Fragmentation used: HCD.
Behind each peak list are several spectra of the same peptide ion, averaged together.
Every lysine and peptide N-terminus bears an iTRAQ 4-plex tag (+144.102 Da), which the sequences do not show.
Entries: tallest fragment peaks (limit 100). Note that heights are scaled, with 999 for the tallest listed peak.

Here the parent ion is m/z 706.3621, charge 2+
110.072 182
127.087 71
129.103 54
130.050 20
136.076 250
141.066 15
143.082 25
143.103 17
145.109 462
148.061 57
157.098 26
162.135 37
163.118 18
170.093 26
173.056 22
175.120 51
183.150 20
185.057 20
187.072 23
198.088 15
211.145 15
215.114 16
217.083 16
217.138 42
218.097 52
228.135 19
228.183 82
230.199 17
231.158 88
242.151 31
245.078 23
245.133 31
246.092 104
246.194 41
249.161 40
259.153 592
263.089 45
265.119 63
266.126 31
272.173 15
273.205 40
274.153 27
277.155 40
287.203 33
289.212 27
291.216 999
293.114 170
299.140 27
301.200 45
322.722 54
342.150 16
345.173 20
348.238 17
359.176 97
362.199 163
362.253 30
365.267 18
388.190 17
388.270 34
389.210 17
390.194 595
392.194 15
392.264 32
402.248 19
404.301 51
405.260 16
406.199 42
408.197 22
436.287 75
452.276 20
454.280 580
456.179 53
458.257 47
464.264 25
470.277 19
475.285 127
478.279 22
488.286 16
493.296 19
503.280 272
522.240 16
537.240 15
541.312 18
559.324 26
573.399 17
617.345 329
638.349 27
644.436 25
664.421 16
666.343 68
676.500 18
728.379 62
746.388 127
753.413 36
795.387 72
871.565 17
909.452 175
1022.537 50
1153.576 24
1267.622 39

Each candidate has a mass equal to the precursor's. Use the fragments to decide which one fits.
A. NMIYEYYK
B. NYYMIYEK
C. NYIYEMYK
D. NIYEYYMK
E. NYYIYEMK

Option: A; peptide: NMIYEYYK.

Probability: 0.99
Annotation: 291.216 -> y1; 454.280 -> y2; 617.345 -> y3; 746.388 -> y4; 909.452 -> y5; 1022.537 -> y6; 1153.576 -> y7; 259.153 -> b1; 390.194 -> b2; 503.280 -> b3; 666.343 -> b4; 795.387 -> b5; 273.205 -> y1-H2O; 728.379 -> y4-H2O; 231.158 -> a1; 362.199 -> a2; 475.285 -> a3; 638.349 -> a4; 217.138 -> internal MI-CO; 245.133 -> internal MI; 249.161 -> internal IY-CO; 265.119 -> internal YE-CO; 277.155 -> internal IY; 293.114 -> internal YE; 388.190 -> internal IYE-H2O; 406.199 -> internal IYE; 408.197 -> internal MIY; 456.179 -> internal YEY; 537.240 -> internal MIYE; 136.076 -> immonium Y; 145.109 -> tag ion